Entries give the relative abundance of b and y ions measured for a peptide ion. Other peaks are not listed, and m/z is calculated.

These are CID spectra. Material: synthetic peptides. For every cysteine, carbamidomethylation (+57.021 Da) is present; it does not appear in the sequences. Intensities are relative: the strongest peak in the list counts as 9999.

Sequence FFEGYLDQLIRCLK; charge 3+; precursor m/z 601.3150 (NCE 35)
295.144 2727 <b2>
424.187 727 <b3>
465.781 545 <y7++>
523.295 545 <y8++>
579.837 909 <y9++>
661.368 545 <y10++>
689.413 3818 <y5>
754.401 9999 <y12++>
828.416 4362 <b13++>

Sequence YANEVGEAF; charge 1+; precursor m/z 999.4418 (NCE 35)
478.193 526 <b4>
522.256 1228 <y5>
577.262 3332 <b5>
634.283 702 <b6>
651.298 702 <y6>
763.326 3684 <b7>
765.341 702 <y7>
834.363 9999 <b8>
836.378 351 <y8>

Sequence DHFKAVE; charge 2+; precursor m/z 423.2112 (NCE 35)
148.060 2771 <y1>
247.129 1326 <y2>
253.093 8793 <b2>
300.150 241 <b5++>
318.166 482 <y3>
349.685 6264 <b6++>
365.698 8676 <y6++>
400.162 2771 <b3>
446.261 2289 <y4>
528.257 964 <b4>
593.329 9999 <y5>
599.294 1326 <b5>
698.362 4216 <b6>

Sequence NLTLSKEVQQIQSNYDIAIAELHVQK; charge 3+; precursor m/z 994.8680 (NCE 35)
329.182 300 <b3>
374.240 800 <y3>
412.735 200 <y7++>
442.266 300 <b4>
443.256 200 <b8++>
469.277 300 <y8++>
504.795 400 <y9++>
507.285 200 <b9++>
511.299 2600 <y4>
529.298 600 <b5>
561.338 700 <y10++>
571.314 1600 <b10++>
618.851 400 <y11++>
624.383 2600 <y5>
627.856 800 <b11++>
657.393 600 <b6>
691.886 400 <b12++>
700.383 1100 <y12++>
735.402 1400 <b13++>
753.425 3300 <y6>
757.404 800 <y13++>
786.436 1500 <b7>
792.423 800 <b14++>
800.920 1200 <y14++>
824.462 9999 <y7>
864.949 2199 <y15++>
873.955 4799 <b15++>
885.504 3401 <b8>
921.491 1700 <y16++>
931.468 2700 <b16++>
937.547 7201 <y8>
985.521 900 <y17++>
1008.584 6801 <y9>
1013.563 2099 <b9>
1023.529 2400 <b18++>
1049.550 1100 <y18++>
1080.071 1500 <b19++>
1099.084 900 <y19++>
1115.589 1500 <b20++>
1121.668 3300 <y10>
1141.621 2800 <b10>
1163.605 1600 <y20++>
1180.111 1000 <b21++>
1227.653 2199 <y21++>
1236.695 5898 <y11>
1254.705 5698 <b11>
1271.169 3501 <y22++>
1305.182 3798 <b23++>
1327.711 2400 <y23++>
1354.716 4199 <b24++>
1378.235 2199 <y24++>
1382.764 3000 <b12>
1399.758 1999 <y12>
1418.746 3899 <b25++>
1434.777 300 <y25++>
1469.796 700 <b13>
1513.801 1300 <y13>
1583.839 700 <b14>
1600.833 2199 <y14>
1728.891 800 <y15>
1746.902 200 <b15>
1841.976 200 <y16>
1861.929 300 <b16>
1975.013 200 <b17>

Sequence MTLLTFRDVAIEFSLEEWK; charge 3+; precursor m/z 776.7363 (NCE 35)
333.192 2099 <y2>
346.180 700 <b3>
396.200 300 <y6++>
432.244 300 <b7++>
459.264 900 <b4>
462.235 2700 <y3>
469.735 600 <y7++>
489.758 500 <b8++>
534.256 1500 <y8++>
539.292 900 <b9++>
560.311 1200 <b5>
574.810 2099 <b10++>
591.277 9101 <y4>
626.316 800 <y10++>
631.352 5000 <b11++>
675.851 800 <y11++>
695.874 8398 <b12++>
704.361 5898 <y5>
707.380 700 <b6>
733.364 1899 <y12++>
769.408 500 <b13++>
791.393 6498 <y6>
811.415 700 <y13++>
812.924 4599 <b14++>
863.481 400 <b7>
869.466 2199 <b15++>
884.949 1400 <y14++>
933.987 6098 <b16++>
935.473 2900 <y15++>
938.462 9999 <y7>
978.508 1100 <b8>
992.015 700 <y16++>
998.508 3601 <b17++>
1048.557 2900 <y17++>
1067.504 5600 <y8>
1077.576 2099 <b9>
1091.548 7699 <b18++>
1099.081 900 <y18++>
1148.613 3601 <b10>
1180.589 2500 <y9>
1251.626 1000 <y10>
1261.697 2600 <b11>
1350.694 200 <y11>
1390.740 500 <b12>
1537.808 100 <b13>

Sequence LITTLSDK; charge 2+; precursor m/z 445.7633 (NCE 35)
227.175 2800 <b2>
262.140 200 <y2>
328.223 400 <b3>
332.679 100 <y6++>
349.172 400 <y3>
429.271 200 <b4>
462.256 300 <y4>
542.355 200 <b5>
563.304 700 <y5>
629.387 100 <b6>
664.351 9999 <y6>
777.435 200 <y7>

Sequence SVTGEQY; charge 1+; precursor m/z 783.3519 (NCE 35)
288.155 1200 <b3>
310.140 2400 <y2>
345.177 100 <b4>
439.182 1100 <y3>
474.219 2199 <b5>
496.204 900 <y4>
597.251 9999 <y5>
602.278 7001 <b6>